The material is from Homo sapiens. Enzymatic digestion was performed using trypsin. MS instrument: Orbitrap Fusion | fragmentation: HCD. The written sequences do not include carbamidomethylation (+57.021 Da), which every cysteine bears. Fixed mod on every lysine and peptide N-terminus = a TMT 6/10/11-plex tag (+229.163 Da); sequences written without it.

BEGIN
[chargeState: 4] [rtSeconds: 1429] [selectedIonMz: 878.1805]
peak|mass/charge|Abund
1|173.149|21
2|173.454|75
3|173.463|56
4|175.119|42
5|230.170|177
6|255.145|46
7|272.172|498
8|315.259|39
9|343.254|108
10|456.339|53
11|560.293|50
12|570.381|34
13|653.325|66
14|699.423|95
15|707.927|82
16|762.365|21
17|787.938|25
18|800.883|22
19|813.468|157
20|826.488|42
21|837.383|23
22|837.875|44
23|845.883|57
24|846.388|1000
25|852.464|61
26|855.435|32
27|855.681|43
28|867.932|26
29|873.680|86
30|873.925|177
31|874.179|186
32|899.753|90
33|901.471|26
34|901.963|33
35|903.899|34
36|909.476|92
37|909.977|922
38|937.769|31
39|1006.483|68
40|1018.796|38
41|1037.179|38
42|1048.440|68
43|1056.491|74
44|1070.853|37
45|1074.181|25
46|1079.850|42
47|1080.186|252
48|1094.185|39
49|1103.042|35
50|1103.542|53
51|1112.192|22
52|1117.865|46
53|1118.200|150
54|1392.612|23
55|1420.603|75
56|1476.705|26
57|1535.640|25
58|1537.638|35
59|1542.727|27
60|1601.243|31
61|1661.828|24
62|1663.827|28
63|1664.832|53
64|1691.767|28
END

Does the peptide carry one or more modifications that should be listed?
The answer is no.

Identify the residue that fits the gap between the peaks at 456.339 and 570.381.
Difference 114.042, in line with asparagine (N) (residue mass 114.043).

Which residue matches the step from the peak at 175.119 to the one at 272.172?
Difference 97.053, in line with proline (P) (residue mass 97.053).

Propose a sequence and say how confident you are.
  LLNENPFKCEDPCEGENKCSEPR (99%)

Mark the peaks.
y12^2 846.388; b11^2 909.977; y2 272.172; b21^3 1080.186; precursor-17^4 isotope 874.179; precursor-17^4 873.925; tag ion 230.170; b5 813.468; b1 343.254; b4 699.423; y18^3 899.753; precursor-18^4 873.680; b8^2 707.927; y22^3 1056.491; internal PFKCED 1006.483; y15^2 1048.440; y9^2 653.325; b10^2 852.464; b2 456.339; b14^2 isotope 1103.542; y7^2 560.293; y2-17 255.145; y12-17^2 837.875; y1 175.119; a1 315.259; y21^3 1018.796; b20^3 1037.179; b14^2 1103.042; y13^2 903.899; b3 570.381; y19^3 937.769; y12 1691.767; b11-17^2 901.471; b9^2 787.938; y12-18^2 837.383; internal KCED 762.365